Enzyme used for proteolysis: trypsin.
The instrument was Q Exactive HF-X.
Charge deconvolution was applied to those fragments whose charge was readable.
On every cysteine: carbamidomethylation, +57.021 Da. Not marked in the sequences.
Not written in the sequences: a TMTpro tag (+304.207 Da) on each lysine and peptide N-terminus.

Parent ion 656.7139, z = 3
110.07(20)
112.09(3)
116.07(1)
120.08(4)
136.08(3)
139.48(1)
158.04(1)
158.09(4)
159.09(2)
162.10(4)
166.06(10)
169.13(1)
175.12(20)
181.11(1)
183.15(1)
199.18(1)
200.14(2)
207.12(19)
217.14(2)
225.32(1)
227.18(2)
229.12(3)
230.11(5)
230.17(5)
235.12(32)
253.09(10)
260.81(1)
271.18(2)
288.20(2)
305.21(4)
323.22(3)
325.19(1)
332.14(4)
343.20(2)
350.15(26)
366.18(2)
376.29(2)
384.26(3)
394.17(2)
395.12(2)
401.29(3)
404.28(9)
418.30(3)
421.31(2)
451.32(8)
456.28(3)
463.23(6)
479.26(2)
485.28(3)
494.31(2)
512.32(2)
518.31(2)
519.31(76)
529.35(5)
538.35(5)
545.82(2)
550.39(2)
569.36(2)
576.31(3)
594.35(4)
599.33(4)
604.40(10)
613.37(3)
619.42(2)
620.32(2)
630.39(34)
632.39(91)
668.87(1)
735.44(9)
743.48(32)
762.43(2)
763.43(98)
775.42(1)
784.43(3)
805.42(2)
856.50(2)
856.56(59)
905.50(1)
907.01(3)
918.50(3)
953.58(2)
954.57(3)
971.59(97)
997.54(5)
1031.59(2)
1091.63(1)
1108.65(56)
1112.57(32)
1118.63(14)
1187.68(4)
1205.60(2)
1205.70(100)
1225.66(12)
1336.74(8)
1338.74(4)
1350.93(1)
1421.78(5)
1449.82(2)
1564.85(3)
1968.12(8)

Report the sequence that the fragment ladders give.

The 3+ precursor ion, m/z 656.7139, has neutral mass 1967.120 Da.

Reading from the C-terminal end, the y series starts at water plus a proton (19.018):
y1 175.12: +156.10 = R
y2 288.20: +113.08 = L/I
y3 401.29: +113.09 = L/I
y4 529.35: +128.06 = Q
y5 630.39: +101.04 = T
y6 743.48: +113.09 = L/I
y7 856.56: +113.08 = L/I
y8 971.59: +115.03 = D
y9 1108.65: +137.06 = H
y10 1205.70: +97.05 = P
y11 1336.74: +131.04 = M
y12 1449.82: +113.08 = L/I
y13 1564.85: +115.03 = D
From the final y ion to the whole peptide (MH+): 403.28 = V with the terminal +304.21

b series, N-terminal end first, starting from the mass of a proton (1.007):
b1 404.28: +403.27 = V with the terminal +304.21
b2 519.31: +115.03 = D
b3 632.39: +113.08 = L/I
b4 763.43: +131.04 = M
b6 997.54: +234.11 = maybe A + Y, or F + S, or H + P; order not shown
b7 1112.57: +115.03 = D
b8 1225.66: +113.09 = L/I
b9 1338.74: +113.08 = L/I

Peptide match VDLMPHDLITQLLR; calc. mass 1967.120 Da. The masses do not tell L from I, so that choice is not read from the ladders.

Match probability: 0.99
Assigned peaks: 110.07 [immonium H], 112.09 [immonium R-NH3], 158.09 [y1-NH3], 175.12 [y1], 199.18 [int(LI-CO)], 207.12 [int(PH-CO)], 227.18 [int(LI)], 229.12 [int(DL)], 230.11 [int(TQ)], 235.12 [int(PH)], 253.09 [int(HD)], 271.18 [y2-NH3], 288.20 [y2], 305.21 [tag ion], 325.19 [int(ITQ-H2O)], 343.20 [int(ITQ)], 350.15 [int(PHD)], 366.18 [int(HDL)], 376.29 [a1], 384.26 [y3-NH3], 401.29 [y3], 404.28 [b1], 456.28 [int(LITQ)], 463.23 [int(PHDL)], 479.26 [int(HDLI)], 512.32 [y4-NH3], 519.31 [b2], 529.35 [y4], 545.82 [y9-H2O^2], 576.31 [int(PHDLI)], 594.35 [y10-H2O^2], 604.40 [a3], 613.37 [y5-NH3], 630.39 [y5], 632.39 [b3], 668.87 [y11^2], 735.44 [a4], 743.48 [y6], 763.43 [b4], 775.42 [b11-H2O^2], 784.43 [b11^2], 856.56 [y7], 953.58 [y8-H2O], 954.57 [y8-NH3], 971.59 [y8], 997.54 [b6], 1091.63 [y9-NH3], 1108.65 [y9], 1112.57 [b7], 1187.68 [y10-H2O], 1205.70 [y10], 1225.66 [b8], 1336.74 [y11], 1338.74 [b9], 1421.78 [b10-H2O], 1449.82 [y12], 1564.85 [y13], 1968.12 [parent]